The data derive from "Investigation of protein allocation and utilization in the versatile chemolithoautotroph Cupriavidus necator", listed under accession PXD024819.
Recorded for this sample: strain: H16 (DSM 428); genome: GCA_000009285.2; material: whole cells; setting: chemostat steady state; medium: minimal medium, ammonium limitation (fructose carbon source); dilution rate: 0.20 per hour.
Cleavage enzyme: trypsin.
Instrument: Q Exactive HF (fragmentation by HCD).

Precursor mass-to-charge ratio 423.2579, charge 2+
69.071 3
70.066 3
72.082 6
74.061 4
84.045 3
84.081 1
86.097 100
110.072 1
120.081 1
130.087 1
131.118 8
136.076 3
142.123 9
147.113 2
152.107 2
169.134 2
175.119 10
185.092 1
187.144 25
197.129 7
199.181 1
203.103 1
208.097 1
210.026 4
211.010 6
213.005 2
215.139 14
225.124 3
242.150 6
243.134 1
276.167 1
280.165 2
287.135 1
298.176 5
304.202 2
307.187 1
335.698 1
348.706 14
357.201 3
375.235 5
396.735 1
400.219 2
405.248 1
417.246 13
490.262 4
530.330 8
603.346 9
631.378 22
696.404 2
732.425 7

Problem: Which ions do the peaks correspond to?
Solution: y1 +R at 175.119; y3 +LE at 417.246; y4 +I at 530.330; y5 +T at 631.378; y6 +T at 732.425; b2 +IT at 215.139; y2-NH3 at 287.135; y3-NH3 at 400.219; y5-H2O++ at 307.187; b2-H2O at 197.129; b3-H2O at 298.176; a2 at 187.144; internal-TT-H2O at 185.092; internal-TT at 203.103; internal-LE-H2O at 225.124; internal-LE at 243.134; T immonium at 74.061; E-H2O immonium at 84.045; L/I immonium at 86.097

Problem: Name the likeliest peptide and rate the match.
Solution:
- ITTILER | very strong

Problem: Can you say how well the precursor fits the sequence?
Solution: The deviation from the calculated m/z of 423.2582 is -0.7 ppm.